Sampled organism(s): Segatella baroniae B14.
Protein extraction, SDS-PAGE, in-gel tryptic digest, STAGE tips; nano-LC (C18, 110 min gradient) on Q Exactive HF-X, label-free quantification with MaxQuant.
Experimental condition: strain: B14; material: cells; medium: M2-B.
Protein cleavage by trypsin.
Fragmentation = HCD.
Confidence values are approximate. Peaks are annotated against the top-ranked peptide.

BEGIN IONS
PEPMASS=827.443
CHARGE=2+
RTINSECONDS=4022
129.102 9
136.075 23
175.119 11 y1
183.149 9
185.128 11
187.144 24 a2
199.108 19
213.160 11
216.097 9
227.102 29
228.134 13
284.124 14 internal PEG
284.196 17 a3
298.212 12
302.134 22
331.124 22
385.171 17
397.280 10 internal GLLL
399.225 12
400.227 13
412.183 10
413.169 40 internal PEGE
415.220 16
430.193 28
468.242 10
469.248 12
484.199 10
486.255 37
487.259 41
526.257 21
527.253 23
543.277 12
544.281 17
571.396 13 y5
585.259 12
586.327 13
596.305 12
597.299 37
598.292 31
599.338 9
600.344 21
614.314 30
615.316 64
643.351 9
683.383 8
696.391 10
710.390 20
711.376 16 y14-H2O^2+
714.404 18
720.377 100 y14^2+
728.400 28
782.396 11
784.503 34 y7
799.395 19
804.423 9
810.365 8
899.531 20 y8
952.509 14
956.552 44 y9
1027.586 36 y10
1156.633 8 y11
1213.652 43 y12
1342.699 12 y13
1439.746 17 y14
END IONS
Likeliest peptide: TLPEGEAGDNVGLLLR, 0.99
Elemental formula: C71H120N20O25; Intensity explained: 35%; From protein: Elongation factor Tu (tuf, D8DU25); Location: 266-281; Protein's organism: Segatella baroniae; Measured neutral mass: 1652.871 Da